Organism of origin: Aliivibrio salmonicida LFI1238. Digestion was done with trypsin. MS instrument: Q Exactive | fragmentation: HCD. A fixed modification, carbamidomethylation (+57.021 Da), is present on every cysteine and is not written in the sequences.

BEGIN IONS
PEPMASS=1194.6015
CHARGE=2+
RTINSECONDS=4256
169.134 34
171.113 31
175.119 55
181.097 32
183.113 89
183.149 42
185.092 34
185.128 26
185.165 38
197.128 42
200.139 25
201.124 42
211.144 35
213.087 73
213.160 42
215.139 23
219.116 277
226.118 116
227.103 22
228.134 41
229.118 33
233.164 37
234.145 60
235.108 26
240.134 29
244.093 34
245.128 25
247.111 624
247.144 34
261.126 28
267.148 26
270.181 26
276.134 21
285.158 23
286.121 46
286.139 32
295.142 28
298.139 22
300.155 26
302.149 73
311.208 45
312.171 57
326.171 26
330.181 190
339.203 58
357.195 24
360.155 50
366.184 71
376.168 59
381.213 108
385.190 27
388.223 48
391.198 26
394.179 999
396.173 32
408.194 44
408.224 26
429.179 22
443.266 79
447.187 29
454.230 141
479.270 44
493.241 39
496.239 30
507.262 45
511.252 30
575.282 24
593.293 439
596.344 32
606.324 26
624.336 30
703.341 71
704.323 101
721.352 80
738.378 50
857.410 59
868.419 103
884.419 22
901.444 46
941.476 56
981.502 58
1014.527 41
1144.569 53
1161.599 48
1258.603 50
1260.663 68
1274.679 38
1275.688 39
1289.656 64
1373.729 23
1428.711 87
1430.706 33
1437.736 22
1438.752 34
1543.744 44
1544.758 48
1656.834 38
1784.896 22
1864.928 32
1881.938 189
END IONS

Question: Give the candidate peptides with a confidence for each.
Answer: M(+15.99)VFLPGALDGLNYLFQPDFSK, 0.99

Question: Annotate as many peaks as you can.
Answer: 234.145 is y(2); 381.213 is y(3); 496.239 is y(4); 593.293 is y(5); 721.352 is y(6); 868.419 is y(7); 981.502 is y(8); 1144.569 is y(9); 1258.603 is y(10); 1428.711 is y(12); 1543.744 is y(13); 1656.834 is y(14); 1784.896 is y(16); 1881.938 is y(17); 941.476 is y(17)(2+); 247.111 is b(2); 394.179 is b(3); 507.262 is b(4); 575.282 is y(5)-18; 703.341 is y(6)-18; 704.323 is y(6)-17; 183.113 is b(2)-64; 330.181 is b(3)-64; 376.168 is b(3)-18; 443.266 is b(4)-64; 219.116 is a(2); 366.184 is a(3); 479.270 is a(4); 171.113 is internal GL; 183.149 is internal LP-28; 185.092 is internal PD-28; 185.128 is internal AL; 200.139 is internal LN-28; 201.124 is internal LD-28; 211.144 is internal LP; 213.087 is internal PD; 226.118 is internal QP; 228.134 is internal LN; 229.118 is internal LD; 235.108 is internal FS; 247.144 is internal VF; 276.134 is internal FQ; 285.158 is internal GLN; 286.139 is internal LDG; 300.155 is internal ALD; 339.203 is internal LPGA; 360.155 is internal PDF; 391.198 is internal LNY; 447.187 is internal PDFS; 454.230 is internal PGALD; 511.252 is internal PGALDG; 1544.758 is y(13) 13C

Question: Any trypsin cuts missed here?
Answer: No site was missed.

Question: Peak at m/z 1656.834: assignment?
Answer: m/z: 1656.834 | Ion: y(14) | Description: the last 14 residues (LDGLNYLFQPDFSK), charge 1+

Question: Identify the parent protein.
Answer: Transporter (VSAL_I2254, B6EJ13), residues 194 to 214.

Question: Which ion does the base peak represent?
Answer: The ion b(3) gives the peak at m/z 394.179; it corresponds to the first 3 residues (MVF), charge 1+.